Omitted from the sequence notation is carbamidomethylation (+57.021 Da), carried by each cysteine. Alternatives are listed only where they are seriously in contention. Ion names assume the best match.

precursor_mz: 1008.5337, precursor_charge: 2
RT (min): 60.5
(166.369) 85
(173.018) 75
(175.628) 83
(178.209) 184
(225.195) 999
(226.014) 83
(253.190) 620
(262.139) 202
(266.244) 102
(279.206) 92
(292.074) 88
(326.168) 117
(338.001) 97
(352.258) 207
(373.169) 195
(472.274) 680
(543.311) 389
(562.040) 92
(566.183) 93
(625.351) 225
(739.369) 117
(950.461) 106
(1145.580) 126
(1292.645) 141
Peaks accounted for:
a(2) 225.195
b(2) 253.190
y(2) 262.139
int(PLD) 326.168
b(3) 352.258
int(VTDG) 373.169
y(4) 472.274
y(5) 543.311
b(6) 625.351
y(11) 1145.580
y(12) 1292.645
First choice: (+26)-LIVTDGVFSMDGLVAPLDK
Confidence: toss-up, 40%
Other candidates: nothing close
Neutral mass: 2015.053 Da

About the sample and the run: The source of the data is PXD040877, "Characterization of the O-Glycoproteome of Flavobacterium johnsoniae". The sample is from Flavobacterium johnsoniae UW101. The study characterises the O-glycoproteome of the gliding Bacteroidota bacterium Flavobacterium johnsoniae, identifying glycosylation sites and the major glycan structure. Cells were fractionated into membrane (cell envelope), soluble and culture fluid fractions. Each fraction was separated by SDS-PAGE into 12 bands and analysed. Sample details: strain: UW101; material: soluble fraction; extract: SDS-PAGE gel bands, trypsin digest. Proteins were subjected to digestion with trypsin. Instrument of acquisition: Orbitrap Fusion Lumos.